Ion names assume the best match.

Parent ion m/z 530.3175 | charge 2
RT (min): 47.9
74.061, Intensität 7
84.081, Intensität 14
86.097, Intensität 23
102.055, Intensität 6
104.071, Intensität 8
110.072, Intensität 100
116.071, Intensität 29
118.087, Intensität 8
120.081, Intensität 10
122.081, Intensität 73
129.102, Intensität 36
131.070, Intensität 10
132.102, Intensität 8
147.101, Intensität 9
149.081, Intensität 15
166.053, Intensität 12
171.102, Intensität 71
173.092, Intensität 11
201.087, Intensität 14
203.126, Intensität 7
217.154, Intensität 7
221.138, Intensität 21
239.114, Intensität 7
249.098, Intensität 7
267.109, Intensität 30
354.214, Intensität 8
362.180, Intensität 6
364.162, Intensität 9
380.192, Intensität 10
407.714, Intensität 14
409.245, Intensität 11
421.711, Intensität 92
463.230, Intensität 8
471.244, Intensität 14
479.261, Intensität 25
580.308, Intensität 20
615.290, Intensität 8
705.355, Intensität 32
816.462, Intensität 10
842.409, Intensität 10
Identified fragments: 116.071 [y(1)+ +P], 201.087 [b(2)+ +AE], 816.462 [b(7)+], 173.092 [a(2)+], 84.081 [imm(K-NH3)], 86.097 [imm(L/I)], 102.055 [imm(E)], 120.081 [imm(F)]
Candidate sequences: {"AEFLKQVKP": "50%", "KLIFQEGKP": "10%"}
More than one peptide fits the precursor and some of the fragments.
Probably mixed in: HELVPEHVV/2 at m/z 529.78, with 118.087 [y(1)+], 217.154 [y(2)+], 267.109 [b(2)+], 354.214 [y(3)+], 380.192 [b(3)+], 479.261 [b(4)+], 580.308 [y(5)+], 705.355 [b(6)+]

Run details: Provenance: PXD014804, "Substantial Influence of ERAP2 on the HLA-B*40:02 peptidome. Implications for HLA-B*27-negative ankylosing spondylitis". This one is from Homo sapiens. The sample: strain: HMy2.C1R transfected with HLA-B*40:02; material: B lymphoblastoid cells; extract: HLA class I-bound peptides (W6/32 immunoaffinity, acid elution). The samples were not digested with a protease. The peptide ions were fragmented by HCD; the mass spectrometer was Q Exactive.